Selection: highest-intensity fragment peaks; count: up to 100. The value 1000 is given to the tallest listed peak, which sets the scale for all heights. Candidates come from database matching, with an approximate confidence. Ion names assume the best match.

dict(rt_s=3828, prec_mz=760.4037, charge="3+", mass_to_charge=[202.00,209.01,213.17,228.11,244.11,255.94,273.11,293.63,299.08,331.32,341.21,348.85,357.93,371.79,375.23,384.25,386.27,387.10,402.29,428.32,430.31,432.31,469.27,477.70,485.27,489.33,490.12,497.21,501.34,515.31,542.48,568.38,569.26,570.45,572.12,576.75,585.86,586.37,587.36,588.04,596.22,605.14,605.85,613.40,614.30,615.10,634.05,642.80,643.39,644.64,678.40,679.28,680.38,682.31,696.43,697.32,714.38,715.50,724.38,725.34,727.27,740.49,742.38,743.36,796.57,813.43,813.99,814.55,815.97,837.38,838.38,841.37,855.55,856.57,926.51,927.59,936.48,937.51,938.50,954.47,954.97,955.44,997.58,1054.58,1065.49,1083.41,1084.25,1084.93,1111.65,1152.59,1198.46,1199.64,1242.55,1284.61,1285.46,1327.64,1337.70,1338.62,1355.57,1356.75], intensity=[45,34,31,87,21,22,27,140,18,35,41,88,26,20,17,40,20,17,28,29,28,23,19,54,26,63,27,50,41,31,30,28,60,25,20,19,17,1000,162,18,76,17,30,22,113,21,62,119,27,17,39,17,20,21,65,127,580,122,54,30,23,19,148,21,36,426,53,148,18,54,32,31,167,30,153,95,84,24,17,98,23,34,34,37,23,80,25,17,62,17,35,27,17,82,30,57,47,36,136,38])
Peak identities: 293.63 y5++ or b5++, 432.31 y4-NH3, 586.37 y5 or b5, 697.32 y6-H2O, 855.55 a8
Proposed sequence: LQQESTPVKPSAGLKEHSSQK
Confidence in the match: leaning

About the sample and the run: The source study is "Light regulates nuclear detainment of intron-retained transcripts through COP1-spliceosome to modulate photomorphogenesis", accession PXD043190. The sample is from Arabidopsis thaliana. Recorded for this sample: genotype: DCS6 overexpression (YFP tag); treatment: immunoprecipitation bait DCS6 (YFP tag). Proteolysis was carried out with trypsin. Measured on Orbitrap Fusion (HCD). Fragments were measured at unit resolution, so match them within 0.5 m/z.